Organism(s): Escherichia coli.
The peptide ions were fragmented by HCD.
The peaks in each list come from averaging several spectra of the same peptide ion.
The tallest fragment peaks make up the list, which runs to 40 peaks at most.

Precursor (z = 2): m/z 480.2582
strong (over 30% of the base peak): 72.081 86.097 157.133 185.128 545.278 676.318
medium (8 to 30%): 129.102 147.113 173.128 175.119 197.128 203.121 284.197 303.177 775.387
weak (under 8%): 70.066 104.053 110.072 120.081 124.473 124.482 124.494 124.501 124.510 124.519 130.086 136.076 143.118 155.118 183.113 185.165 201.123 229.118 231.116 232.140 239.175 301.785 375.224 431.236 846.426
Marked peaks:
ion	m/z
y1+ +R	175.119
y2+ +G	232.140
y3+ +A	303.177
y4+ +Q	431.236
y5+ +N	545.278
y6+ +M	676.318
y7+ +V	775.387
y8+ +A	846.426
b2+ +LA	185.128
b3+ +V	284.197
a2+	157.133
int VM-CO	203.121
int VM	231.116
V immonium	72.081
L/I immonium	86.097
M immonium	104.053
Suggested sequence: LAVMNQAGR
Confidence: very high, 99%
Alternative assignments: none in contention
Matched intensity: 72%
Source protein: Alpha-2-macroglobulin (yfhM, P76578)
Location: 269-277
Residues whose order the peaks leave open: none